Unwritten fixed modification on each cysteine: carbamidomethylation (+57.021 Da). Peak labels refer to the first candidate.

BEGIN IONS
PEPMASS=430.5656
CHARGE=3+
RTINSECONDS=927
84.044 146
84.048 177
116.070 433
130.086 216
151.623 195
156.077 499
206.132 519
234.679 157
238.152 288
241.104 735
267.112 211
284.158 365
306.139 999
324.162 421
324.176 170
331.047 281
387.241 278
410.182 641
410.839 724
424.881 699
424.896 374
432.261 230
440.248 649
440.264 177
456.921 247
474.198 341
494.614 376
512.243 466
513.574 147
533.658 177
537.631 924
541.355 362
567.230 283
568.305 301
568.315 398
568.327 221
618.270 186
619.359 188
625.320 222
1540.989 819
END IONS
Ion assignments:
- immonium E-18, 84.044
- y1, 156.077
- y2-18, 267.112
- b3, 284.158
- parent-17^3+, 424.896
- b5, 440.248
- y4, 512.243
- b6, 568.305
- y5, 625.320
Proposed peptides:
1. SPVGVQPILNEH: 0.99
Modifications: none
Elemental formula: C57H92N16O18
Calculated monoisotopic mass: 1288.6776 Da
Matched intensity: 21%
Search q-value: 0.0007
Neutral mass: 1288.675 Da
Peptide ends: one end was not made by the enzyme
Residues the ladder does not order: S1-V3, G4-V5, L9-E11

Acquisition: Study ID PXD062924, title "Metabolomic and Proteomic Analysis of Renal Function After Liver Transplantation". The sample derives from Homo sapiens. Sample details: run type: pooled QC; method: iterative MS/MS, 8 µl injection, HSA/immunoglobulin depleted. Proteins were subjected to digestion with trypsin. Note that fragmentation was by CID.